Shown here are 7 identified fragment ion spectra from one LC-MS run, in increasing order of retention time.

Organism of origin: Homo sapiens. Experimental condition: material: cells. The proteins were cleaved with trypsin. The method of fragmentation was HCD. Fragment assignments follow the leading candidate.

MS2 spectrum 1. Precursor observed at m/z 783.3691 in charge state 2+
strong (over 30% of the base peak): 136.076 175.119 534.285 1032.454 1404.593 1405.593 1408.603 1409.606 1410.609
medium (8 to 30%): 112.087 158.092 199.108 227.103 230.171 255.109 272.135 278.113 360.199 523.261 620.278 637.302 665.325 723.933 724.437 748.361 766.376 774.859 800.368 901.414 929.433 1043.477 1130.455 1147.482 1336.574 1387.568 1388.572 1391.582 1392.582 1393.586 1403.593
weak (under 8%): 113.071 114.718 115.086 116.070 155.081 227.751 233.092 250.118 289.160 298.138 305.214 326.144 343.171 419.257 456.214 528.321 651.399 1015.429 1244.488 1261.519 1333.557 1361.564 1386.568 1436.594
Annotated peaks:
112.087,imm. R-NH3
136.076,imm. Y
158.092,y1-NH3
175.119,y1
250.118,internal YN-CO
272.135,y2-NH3
278.113,internal YN
289.160,y2
305.214,tag ion
343.171,y3-NH3
360.199,y3
419.257,b1
523.261,y4
534.285,b2
620.278,y5-NH3
637.302,y5
665.325,b3
748.361,b4-H2O
766.376,b4
774.859,precursor-NH3^2+
800.368,y6
901.414,y7
929.433,b5
1015.429,y8-NH3
1032.454,y8
1043.477,b6
1130.455,y9-NH3
1147.482,y9
Best candidate: (tmtpro)-NDMTYNYANR (confidence 99%)

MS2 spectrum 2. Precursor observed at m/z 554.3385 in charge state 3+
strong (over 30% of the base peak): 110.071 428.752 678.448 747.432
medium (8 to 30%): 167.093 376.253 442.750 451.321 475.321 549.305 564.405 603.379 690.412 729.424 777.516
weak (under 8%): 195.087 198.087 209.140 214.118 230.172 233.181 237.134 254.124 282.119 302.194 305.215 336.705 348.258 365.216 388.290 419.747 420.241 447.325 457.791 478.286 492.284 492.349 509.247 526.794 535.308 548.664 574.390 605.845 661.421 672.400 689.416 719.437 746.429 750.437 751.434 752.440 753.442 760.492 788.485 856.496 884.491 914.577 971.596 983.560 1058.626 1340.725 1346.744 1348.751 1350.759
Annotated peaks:
110.071,imm. H
167.093,internal GH-CO
195.087,internal GH
209.140,internal HV-CO
214.118,internal VN
237.134,internal HV
282.119,internal SGH
305.215,tag ion
348.258,a1
376.253,b1
442.750,b6^2+
447.325,a2
451.321,y1
457.791,y5^2+
475.321,b2
492.284,b7^2+
548.664,precursor-NH3^3+
549.305,b8^2+
564.405,y2
603.379,b3
605.845,b9^2+
661.421,y3-NH3
672.400,b4-H2O
678.448,y3
690.412,b4
719.437,a5
729.424,b5-H2O
747.432,b5
760.492,y4-NH3
777.516,y4
856.496,a6
884.491,b6
914.577,y5
971.596,y6
983.560,b7
1058.626,y7
Best candidate: (tmtpro)-AVQSGHVNLK(tmtpro) (confidence 99%)

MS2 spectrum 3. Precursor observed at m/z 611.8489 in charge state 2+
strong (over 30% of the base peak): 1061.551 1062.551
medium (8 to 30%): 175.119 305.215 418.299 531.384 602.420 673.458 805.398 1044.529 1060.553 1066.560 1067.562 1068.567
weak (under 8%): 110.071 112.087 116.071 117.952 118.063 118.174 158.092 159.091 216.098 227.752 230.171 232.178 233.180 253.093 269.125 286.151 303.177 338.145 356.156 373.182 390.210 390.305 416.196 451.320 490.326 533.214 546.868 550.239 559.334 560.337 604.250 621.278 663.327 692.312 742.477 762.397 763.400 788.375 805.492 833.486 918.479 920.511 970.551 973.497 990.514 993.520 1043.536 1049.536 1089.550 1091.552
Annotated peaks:
112.087,imm. R-NH3
158.092,y1-NH3
175.119,y1
286.151,y2-NH3
303.177,y2
305.215,tag ion
338.145,y6-NH3^2+
373.182,y3-NH3
390.210,y3
390.305,a1
416.196,internal LAAC(cam)
418.299,b1
531.384,b2
533.214,y4-NH3
550.239,y4
602.420,b3
604.250,y5-NH3
621.278,y5
673.458,b4
692.312,y6
788.375,y7-NH3
805.398,y7
805.492,a5
833.486,b5
920.511,b6
Best candidate: (tmtpro)-LLAAC(cam)SQR (confidence 99%)

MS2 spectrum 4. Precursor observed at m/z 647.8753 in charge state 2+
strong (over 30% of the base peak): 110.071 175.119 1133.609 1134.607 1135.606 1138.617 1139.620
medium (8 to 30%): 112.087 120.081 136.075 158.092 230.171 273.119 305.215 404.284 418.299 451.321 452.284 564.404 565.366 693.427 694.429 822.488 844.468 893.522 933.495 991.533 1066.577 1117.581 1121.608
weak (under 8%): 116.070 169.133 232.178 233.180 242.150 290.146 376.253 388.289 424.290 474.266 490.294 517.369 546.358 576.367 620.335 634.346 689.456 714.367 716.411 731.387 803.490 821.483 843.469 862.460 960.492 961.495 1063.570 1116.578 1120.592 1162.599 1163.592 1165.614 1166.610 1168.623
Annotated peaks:
112.087,imm. R-NH3
120.081,imm. F
158.092,y1-NH3
175.119,y1
273.119,y2-NH3
290.146,y2
305.215,tag ion
424.290,a1
452.284,b1
474.266,y4
565.366,b2
693.427,b3
821.483,b4
843.469,y7
Best candidate: (tmtpro)-FLQQALDR (confidence 99%)

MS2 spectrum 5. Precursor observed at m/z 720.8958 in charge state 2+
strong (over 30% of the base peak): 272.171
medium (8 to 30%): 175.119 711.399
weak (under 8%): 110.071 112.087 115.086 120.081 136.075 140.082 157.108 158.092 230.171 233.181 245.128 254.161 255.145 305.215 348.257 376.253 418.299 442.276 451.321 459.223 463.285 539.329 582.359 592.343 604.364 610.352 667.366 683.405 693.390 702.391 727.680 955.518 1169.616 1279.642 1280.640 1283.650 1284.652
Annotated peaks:
112.087,imm. R-NH3
120.081,imm. F
157.108,y1-H2O
158.092,y1-NH3
175.119,y1
245.128,internal PF
254.161,y2-H2O
255.145,y2-NH3
272.171,y2
305.215,tag ion
348.257,a1
376.253,b1
459.223,internal PFVD
463.285,b2
582.359,a3
592.343,b3-H2O
610.352,b3
683.405,a4
693.390,b4-H2O
711.399,b4
955.518,b6
1169.616,b8
Best candidate: (tmtpro)-ASFTPFVDPR (confidence 99%)

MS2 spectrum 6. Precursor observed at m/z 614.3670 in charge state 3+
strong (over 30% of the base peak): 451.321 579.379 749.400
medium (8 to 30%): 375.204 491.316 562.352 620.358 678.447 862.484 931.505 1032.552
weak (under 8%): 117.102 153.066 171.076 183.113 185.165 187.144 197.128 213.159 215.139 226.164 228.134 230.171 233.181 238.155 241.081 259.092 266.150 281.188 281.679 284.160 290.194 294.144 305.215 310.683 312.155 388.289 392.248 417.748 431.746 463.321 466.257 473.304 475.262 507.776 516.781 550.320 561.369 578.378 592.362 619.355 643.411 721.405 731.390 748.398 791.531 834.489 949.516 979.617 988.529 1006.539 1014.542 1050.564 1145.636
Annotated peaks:
185.165,internal LV-CO
187.144,internal TL-CO
197.128,internal TL-H2O
213.159,internal LV
215.139,internal TL
226.164,y1^2+
228.134,internal VQ
241.081,internal EE-H2O
259.092,internal EE
281.679,y2-NH3^2+
290.194,y2^2+
305.215,tag ion
392.248,b1
451.321,y1
463.321,a2
473.304,b2-H2O
491.316,b2
561.369,y2-H2O
562.352,y2-NH3
579.379,y2
592.362,a3
620.358,b3
678.447,y3
721.405,a4
731.390,b4-H2O
749.400,b4
791.531,y4
834.489,a5
862.484,b5
931.505,b6-H2O
949.516,b6
979.617,y6
1032.552,b7-H2O
1050.564,b7
1145.636,b8-H2O
Best candidate: (tmtpro)-SVEEISTLVQK(tmtpro) (confidence 99%)

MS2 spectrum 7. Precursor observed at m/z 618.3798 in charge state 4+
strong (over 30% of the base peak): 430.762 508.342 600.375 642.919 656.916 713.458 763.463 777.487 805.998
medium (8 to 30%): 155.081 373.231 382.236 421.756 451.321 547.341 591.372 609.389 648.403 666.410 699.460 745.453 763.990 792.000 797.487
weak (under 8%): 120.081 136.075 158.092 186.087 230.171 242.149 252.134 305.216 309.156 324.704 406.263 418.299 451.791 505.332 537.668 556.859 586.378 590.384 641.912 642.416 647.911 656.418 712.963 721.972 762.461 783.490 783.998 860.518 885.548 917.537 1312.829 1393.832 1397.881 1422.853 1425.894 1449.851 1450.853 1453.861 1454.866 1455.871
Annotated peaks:
155.081,internal GP
158.092,internal QG-CO
186.087,internal QG
242.149,internal LQ
252.134,internal GPP
305.216,tag ion
309.156,internal GPPG
324.704,y4-H2O^2+
373.231,y5-H2O^2+
382.236,y5^2+
406.263,b1
421.756,y6-H2O^2+
430.762,y6^2+
451.321,y1
451.791,b5^2+
505.332,b2
508.342,y2
556.859,b7^2+
600.375,b8^2+
609.389,y3
647.911,b9-H2O^2+
648.403,y4-H2O
656.916,b9^2+
666.410,y4
713.458,b10^2+
745.453,y5-H2O
763.463,y5
777.487,b11^2+
797.487,b12-NH3^2+
805.998,b12^2+
860.518,y6
885.548,b5-NH3
917.537,y7
1312.829,b9
1453.861,y12-H2O
1454.866,y12-NH3
1455.871,y12-NH3 13C
Best candidate: (tmtpro)-TVLQRPLSLIQGPPGTGK(tmtpro) (confidence 99%)